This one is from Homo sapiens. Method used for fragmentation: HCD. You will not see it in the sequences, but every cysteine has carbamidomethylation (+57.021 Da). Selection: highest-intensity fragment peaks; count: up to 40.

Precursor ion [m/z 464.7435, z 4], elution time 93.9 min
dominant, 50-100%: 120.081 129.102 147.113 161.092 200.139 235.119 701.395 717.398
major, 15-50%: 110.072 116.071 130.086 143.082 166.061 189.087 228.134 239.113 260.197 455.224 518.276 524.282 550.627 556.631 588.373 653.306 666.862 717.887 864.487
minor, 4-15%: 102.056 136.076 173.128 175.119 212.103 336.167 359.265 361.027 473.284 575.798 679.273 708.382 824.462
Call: TSPHTPNEKFEGATVLK
Confidence: very strong, 99%
Formula: C82H130N22O27 | Mass error: -1.4 ppm | Bonds covered: 9 of 16 | Source protein: Prolyl 3-hydroxylase 2 (P3H2, Q8IVL5) | Precursor neutral mass: 1854.945 Da
Fragment ions: 147.113 = y1+ | 260.197 = y2+ | 359.265 = y3+ | 588.373 = y6+ | 864.487 = y8+ | 666.862 = y12++ | 524.282 = y14+++ | 556.631 = y15+++ | 189.087 = b2+ | 212.103 = b4++ | 129.102 = y1-H2O+ | 130.086 = y1-NH3+ | 708.382 = y13-H2O++ | 161.092 = a2+ | 235.119 = PH internal | 239.113 = HT internal | 336.167 = PHT internal | 102.056 = immonium E | 110.072 = immonium H | 120.081 = immonium F